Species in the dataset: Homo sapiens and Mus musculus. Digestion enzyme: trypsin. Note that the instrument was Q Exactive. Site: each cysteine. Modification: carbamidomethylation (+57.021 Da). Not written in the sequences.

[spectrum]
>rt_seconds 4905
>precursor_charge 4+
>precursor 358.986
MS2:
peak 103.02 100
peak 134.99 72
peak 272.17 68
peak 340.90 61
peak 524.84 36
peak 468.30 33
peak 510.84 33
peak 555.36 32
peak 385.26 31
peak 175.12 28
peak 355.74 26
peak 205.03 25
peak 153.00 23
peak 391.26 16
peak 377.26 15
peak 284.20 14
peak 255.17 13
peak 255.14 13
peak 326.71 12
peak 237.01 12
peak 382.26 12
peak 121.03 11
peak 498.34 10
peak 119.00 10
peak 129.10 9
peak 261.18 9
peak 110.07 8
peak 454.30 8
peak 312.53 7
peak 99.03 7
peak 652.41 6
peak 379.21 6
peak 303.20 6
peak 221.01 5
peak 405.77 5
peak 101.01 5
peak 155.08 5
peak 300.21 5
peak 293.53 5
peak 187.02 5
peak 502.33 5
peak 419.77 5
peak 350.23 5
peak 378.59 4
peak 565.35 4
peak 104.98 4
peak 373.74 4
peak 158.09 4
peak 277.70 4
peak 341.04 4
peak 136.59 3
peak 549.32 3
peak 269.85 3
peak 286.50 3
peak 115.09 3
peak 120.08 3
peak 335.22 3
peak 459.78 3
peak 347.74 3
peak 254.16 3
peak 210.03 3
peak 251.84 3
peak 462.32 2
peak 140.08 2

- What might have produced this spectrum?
  1. RRVGLKAPGIIPR, probability 99%

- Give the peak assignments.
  {"y2++": 136.59, "internal-PG": 155.08, "y1-NH3+": 158.09, "y1+": 175.12, "y2-H2O+": 254.16, "y2-NH3+": 255.14, "b7+++": 261.18, "y2+": 272.17, "internal-GII": 284.20, "b8+++": 293.53, "b9+++": 312.53, "y6++": 326.71, "b10+++": 350.23, "b6++": 355.74, "b7-H2O++": 382.26, "y3+": 385.26, "b7++": 391.26, "b9-NH3++": 459.78, "b9++": 468.30, "y4+": 498.34, "b10++": 524.84, "y5+": 555.36, "b5-NH3+": 565.35, "y6+": 652.41}